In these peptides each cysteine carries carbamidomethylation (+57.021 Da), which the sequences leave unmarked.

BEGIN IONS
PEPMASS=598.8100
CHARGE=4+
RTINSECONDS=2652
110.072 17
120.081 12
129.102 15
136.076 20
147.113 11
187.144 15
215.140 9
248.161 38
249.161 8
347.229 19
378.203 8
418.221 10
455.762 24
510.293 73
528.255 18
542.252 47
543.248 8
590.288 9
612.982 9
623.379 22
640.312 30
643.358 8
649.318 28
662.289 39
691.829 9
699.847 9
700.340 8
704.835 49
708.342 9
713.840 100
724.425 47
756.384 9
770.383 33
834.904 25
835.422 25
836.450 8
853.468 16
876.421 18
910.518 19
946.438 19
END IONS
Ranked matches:
1. RNFEDLGNHLTELETIYVTK [99%]
Chemical formula: C106H166N28O35
Monoisotopic mass: 2391.2070 Da
Bond coverage: 13 of 19
Observed mass: 2391.211 Da
Order not shown by the fragments: R1-F3, E4-D5, L6-N8, L10-T11
Explained peaks:
713.840,b12²⁺
510.293,y4
704.835,b12-H2O²⁺
724.425,y6
542.252,b9²⁺
662.289,b5
248.161,y2
770.383,b13²⁺
640.312,b11-H2O²⁺
649.318,b11²⁺
834.904,b14²⁺
623.379,y5
136.076,imm Y
347.229,y3
946.438,b8
876.421,b15-H2O²⁺
110.072,imm H
853.468,y7
129.102,y1-H2O
187.144,internal LT-CO
120.081,imm F
147.113,y1
418.221,b3
215.140,internal LT
378.203,internal TIY

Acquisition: Experimental condition: run type: standard. Which fragmentation method? HCD. The sample consists of synthetic peptides.